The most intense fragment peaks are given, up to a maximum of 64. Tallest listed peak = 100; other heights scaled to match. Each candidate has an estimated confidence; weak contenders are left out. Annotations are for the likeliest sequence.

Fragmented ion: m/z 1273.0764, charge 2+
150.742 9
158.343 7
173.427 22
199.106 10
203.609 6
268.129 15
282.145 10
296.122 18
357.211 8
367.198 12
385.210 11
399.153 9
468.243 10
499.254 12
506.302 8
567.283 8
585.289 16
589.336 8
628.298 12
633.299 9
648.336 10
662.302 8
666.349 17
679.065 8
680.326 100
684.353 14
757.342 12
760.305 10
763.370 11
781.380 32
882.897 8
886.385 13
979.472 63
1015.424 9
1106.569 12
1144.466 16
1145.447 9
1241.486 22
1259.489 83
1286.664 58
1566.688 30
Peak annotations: 296.122 [y2 +NY], 680.326 [y6], 781.380 [y7 +T], 979.472 [y9 +PT], 1286.664 [y12 +PPL], 399.153 [b4], 628.298 [b6 +TK], 757.342 [b7 +E], 886.385 [b8 +E], 1015.424 [b9 +E], 1144.466 [b10 +E], 1259.489 [b11 +D], 1566.688 [b14 +PPL], 882.897 [b16++ +PT], 662.302 [y6-H2O], 763.370 [y7-H2O], 1241.486 [b11-H2O], 385.210 [int(PTSV)], 499.254 [int(PTSVN)], 506.302 [int(PPLPT)], 585.289 [int(PTTPTS)]
Potential peptides: {"GPDETKEEEEDPPLPTTPTSVNY": "99%"}
Modifications: none
Calculated mass: 2544.1391 Da
Mass error: -0.4 ppm
Explained intensity: 72%
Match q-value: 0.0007
Protein match: S-adenosylmethionine-dependent nucleotide dehydratase RSAD2 (RSAD2, Q8WXG1)
Protein's organism: Homo sapiens
Measured neutral mass: 2544.138 Da

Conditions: organism=Homo sapiens. The sample: strain: HEK293T; material: cells; genotype: 3x-FLAG-viperin overexpression; treatment: anti-FLAG pull-down; extract: anti-FLAG immunoprecipitation. The peptides come from proteins digested with trypsin. Note that the data were acquired on Orbitrap Fusion with HCD fragmentation.